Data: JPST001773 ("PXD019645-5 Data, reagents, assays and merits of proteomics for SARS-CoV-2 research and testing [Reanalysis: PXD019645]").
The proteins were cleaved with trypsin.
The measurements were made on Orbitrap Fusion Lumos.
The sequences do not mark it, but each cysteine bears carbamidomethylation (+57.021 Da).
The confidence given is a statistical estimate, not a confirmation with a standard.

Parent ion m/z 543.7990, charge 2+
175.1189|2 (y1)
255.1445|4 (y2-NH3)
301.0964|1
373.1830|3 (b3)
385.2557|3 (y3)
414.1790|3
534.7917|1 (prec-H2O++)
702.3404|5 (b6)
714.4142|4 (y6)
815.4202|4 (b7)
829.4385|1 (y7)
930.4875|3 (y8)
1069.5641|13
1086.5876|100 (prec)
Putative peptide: RTDISELPR [0.99]
Intensity explained: 88%
Bond coverage: 6 of 8
Observed mass: 1085.583 Da
Residues whose order the peaks leave open: I4-E6